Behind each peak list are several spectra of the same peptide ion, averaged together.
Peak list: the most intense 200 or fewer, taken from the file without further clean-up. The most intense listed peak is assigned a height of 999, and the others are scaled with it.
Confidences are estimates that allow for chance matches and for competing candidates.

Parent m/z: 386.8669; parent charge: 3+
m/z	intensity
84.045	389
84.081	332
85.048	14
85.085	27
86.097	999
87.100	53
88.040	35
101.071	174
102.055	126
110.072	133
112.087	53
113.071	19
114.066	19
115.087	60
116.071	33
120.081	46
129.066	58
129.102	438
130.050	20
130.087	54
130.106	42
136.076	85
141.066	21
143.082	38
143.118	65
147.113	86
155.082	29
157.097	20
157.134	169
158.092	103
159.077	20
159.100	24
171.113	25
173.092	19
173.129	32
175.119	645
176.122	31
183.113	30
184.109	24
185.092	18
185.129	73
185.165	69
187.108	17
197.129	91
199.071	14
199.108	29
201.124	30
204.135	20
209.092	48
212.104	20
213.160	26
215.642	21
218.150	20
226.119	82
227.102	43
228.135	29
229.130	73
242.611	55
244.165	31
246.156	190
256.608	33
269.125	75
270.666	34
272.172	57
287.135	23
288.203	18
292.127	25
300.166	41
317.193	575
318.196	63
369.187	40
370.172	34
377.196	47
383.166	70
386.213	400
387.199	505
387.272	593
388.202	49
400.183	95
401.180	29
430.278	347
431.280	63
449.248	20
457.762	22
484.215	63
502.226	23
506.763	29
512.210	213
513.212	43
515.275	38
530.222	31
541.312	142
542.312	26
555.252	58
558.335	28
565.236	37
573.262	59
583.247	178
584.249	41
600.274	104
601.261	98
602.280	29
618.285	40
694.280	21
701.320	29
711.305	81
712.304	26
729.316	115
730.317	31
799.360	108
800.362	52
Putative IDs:
#1 EDREAQLAAR (very strong)
Modifications: none
Formula: C46H79N17O18
Calculated mass: 1157.5789 Da
Bond coverage: 9 of 9
From protein: Arginine--tRNA ligase (argS, P11875)
Organism: Escherichia coli
Order not fixed by the main ion series: none
Annotation: y(1) 175.119; y(2) 246.156; y(3) 317.193; y(3)++ 159.100; y(4) 430.278; y(4)++ 215.642; y(5) 558.335; y(8)++ 457.762; y(9)++ 515.275; b(3) 401.180; b(4) 530.222; b(5) 601.261; b(6) 729.316; y(1)-NH3 158.092; y(2)-NH3 229.130; y(3)-NH3 300.166; y(5)-NH3 541.312; y(8)-NH3++ 449.248; y(9)-NH3++ 506.763; b(3)-H2O 383.166; b(4)-H2O 512.210; b(4)-H2O++ 256.608; b(5)-H2O 583.247; b(5)-H2O++ 292.127; b(6)-H2O 711.305; a(1) 102.055; a(4) 502.226; a(5) 573.262; a(6) 701.320; internal-AA-CO 115.087; internal-AA 143.082; internal-LA-CO 157.134; internal-LA 185.129; immonium E-H2O 84.045; immonium L/I 86.097; immonium D 88.040; immonium Q 101.071; immonium R-NH3 112.087; immonium E-H2O isotope 85.048; immonium L/I isotope 87.100; y(1) isotope 176.122; y(3) isotope 318.196; y(4) isotope 431.280; b(4)-H2O isotope 513.212; y(5)-NH3 isotope 542.312; b(5)-H2O isotope 584.249; b(6)-H2O isotope 712.304; b(6) isotope 730.317

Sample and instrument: The sample was prepared from Escherichia coli. Fragmentation | HCD.